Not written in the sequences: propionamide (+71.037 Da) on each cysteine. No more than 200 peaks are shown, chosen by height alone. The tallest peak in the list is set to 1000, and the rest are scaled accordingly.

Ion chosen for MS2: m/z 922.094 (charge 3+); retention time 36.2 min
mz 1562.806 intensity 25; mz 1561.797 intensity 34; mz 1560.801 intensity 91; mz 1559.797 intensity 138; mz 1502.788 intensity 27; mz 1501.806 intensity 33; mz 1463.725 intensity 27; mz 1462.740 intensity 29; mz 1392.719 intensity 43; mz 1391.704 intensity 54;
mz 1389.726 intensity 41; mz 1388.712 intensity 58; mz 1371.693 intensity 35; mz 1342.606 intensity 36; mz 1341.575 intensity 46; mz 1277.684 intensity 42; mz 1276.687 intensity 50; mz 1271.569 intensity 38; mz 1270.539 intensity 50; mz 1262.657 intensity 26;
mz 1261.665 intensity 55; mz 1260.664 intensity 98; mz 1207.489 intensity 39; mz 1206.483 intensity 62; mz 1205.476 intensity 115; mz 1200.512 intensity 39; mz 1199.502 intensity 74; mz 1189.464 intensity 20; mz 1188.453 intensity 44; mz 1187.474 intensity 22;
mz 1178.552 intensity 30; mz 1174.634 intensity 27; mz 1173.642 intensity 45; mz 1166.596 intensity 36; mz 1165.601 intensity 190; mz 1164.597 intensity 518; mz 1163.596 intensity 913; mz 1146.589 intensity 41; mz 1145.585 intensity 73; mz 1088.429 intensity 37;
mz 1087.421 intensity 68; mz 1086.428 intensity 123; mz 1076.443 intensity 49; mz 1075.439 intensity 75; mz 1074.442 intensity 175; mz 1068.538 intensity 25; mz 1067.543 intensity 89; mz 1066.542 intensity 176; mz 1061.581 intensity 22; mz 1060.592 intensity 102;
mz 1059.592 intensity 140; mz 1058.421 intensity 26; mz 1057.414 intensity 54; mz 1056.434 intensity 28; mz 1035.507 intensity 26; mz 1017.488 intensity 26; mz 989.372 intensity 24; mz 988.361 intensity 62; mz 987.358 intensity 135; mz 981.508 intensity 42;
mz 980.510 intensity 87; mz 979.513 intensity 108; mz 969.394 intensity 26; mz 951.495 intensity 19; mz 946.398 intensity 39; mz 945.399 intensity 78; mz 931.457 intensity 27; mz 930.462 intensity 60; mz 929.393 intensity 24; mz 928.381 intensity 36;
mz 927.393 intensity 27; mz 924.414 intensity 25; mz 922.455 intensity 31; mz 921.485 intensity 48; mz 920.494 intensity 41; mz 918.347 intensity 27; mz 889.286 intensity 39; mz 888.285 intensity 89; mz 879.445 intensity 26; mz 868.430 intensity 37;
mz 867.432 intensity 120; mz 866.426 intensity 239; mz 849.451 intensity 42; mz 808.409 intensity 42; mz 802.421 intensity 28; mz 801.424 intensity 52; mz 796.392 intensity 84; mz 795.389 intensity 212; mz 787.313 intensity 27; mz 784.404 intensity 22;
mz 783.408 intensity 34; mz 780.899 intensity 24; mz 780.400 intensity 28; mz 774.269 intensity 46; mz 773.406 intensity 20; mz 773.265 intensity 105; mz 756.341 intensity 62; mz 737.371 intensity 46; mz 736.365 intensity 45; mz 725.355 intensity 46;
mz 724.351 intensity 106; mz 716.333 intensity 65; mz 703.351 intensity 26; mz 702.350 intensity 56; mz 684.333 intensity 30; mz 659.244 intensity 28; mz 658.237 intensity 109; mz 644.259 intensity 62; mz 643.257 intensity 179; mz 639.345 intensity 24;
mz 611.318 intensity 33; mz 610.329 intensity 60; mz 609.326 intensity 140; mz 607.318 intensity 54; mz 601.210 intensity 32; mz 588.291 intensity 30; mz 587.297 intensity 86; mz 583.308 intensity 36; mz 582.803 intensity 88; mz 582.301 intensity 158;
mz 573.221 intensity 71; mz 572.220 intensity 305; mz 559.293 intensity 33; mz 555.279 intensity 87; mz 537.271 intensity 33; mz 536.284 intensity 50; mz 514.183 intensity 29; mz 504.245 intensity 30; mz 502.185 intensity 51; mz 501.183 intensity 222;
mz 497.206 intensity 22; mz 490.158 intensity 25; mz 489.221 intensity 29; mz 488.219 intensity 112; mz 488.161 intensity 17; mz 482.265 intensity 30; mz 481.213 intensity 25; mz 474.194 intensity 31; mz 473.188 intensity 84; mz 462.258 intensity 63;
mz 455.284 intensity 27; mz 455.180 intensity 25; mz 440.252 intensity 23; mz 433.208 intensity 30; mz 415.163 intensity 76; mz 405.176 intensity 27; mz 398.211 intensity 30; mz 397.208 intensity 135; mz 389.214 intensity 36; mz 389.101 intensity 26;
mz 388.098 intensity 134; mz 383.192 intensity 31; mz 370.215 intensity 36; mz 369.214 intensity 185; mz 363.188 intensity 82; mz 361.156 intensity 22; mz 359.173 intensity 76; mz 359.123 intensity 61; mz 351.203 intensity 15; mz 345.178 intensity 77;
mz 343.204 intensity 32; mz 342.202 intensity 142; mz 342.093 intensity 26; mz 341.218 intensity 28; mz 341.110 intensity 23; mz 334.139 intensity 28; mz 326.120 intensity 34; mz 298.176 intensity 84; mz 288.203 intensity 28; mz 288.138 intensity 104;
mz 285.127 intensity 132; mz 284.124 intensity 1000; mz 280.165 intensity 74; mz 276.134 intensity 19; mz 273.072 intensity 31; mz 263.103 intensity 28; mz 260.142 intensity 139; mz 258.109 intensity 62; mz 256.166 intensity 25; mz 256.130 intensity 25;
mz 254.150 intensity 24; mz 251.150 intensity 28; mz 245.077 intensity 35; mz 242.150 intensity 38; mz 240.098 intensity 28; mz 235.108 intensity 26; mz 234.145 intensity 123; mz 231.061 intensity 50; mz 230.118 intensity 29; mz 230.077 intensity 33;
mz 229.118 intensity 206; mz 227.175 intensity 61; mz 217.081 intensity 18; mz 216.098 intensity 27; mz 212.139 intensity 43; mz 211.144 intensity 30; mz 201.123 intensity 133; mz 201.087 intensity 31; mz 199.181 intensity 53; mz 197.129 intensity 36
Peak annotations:
m/z 234.145: y2 +SK
m/z 363.188: y3 +E
m/z 462.258: y4 +V
m/z 609.326: y5 +F
m/z 724.351: y6 +D
m/z 795.389: y7 +A
m/z 866.426: y8 +A
m/z 979.513: y9 +L
m/z 1066.542: y10 +S
m/z 1163.596: y11 +P
m/z 582.301: y11²⁺
m/z 1276.687: y12 +L
m/z 1391.704: y13 +D
m/z 1462.740: y14 +A
m/z 1559.797: y15 +P
m/z 780.400: y15²⁺
m/z 288.138: b2 +CI
m/z 359.173: b3 +A
m/z 488.219: b4 +E
m/z 716.333: b6 +VE
m/z 945.399: b8 +ND
m/z 1074.442: b9 +E
m/z 1205.476: b10 +M
m/z 345.178: y3-H2O
m/z 1145.585: y11-H2O
m/z 927.393: b8-H2O
m/z 928.381: b8-NH3
m/z 1056.434: b9-H2O
m/z 1057.414: b9-NH3
m/z 1187.474: b10-H2O
m/z 1188.453: b10-NH3
m/z 260.142: a2
m/z 256.166: int. LAA
m/z 258.109: int. AAD
m/z 280.165: int. LPS-H2O
m/z 284.124: int. PAD
m/z 298.176: int. LPS
m/z 334.139: int. ADF
m/z 341.110: int. END-H2O
m/z 359.123: int. END
m/z 369.214: int. PSLA
m/z 397.208: int. PADL
m/z 405.176: int. AADF
m/z 415.163: int. MPAD
m/z 433.208: int. ADFV
m/z 440.252: int. PSLAA
m/z 488.161: int. ENDE
m/z 490.158: int. NDEM
m/z 555.279: int. PSLAAD
m/z 285.127: int. PAD 13C
m/z 370.215: int. PSLA 13C
m/z 398.211: int. PADL 13C
m/z 489.221: b4 13C
m/z 582.803: y11²⁺ 13C
m/z 583.308: y11²⁺ 13C2
m/z 610.329: y5 13C
m/z 725.355: y6 13C
m/z 780.899: y15²⁺ 13C
m/z 796.392: y7 13C
m/z 867.432: y8 13C
m/z 868.430: y8 13C2
m/z 946.398: b8 13C
m/z 980.510: y9 13C
m/z 981.508: y9 13C2
m/z 1058.421: b9-NH3 13C
m/z 1067.543: y10 13C
m/z 1068.538: y10 13C2
m/z 1075.439: b9 13C
m/z 1076.443: b9 13C2
m/z 1146.589: y11-H2O 13C
m/z 1164.597: y11 13C
m/z 1165.601: y11 13C2
m/z 1166.596: y11 13C3
m/z 1189.464: b10-NH3 13C
m/z 1206.483: b10 13C
m/z 1207.489: b10 13C2
m/z 1277.684: y12 13C
m/z 1560.801: y15 13C
m/z 1561.797: y15 13C2
m/z 1562.806: y15 13C3
Call: CIAEVENDEMPADLPSLAADFVESK
Confidence in the match: 0.99
PTMs: only the fixed ones
Explained intensity: 57%
Bond coverage: 20 of 24
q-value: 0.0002
Observed mass: 2763.260 Da
Peptide ends: one end was not made by the enzyme
Residues whose order the peaks leave open: C1-I2, V5-E6, N7-D8, S24-K25

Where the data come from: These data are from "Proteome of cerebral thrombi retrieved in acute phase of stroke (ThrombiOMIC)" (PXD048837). Sample species: Homo sapiens. Sample conditions: material: cerebral thrombus; clinical group: acute ischemic stroke with large vessel occlusion; treatment: mechanical thrombectomy; extract: gel portion 130-40 kDa, in-gel tryptic digest. Enzymatic digestion was performed using trypsin. The spectra come from Q Exactive, and fragmentation was by HCD.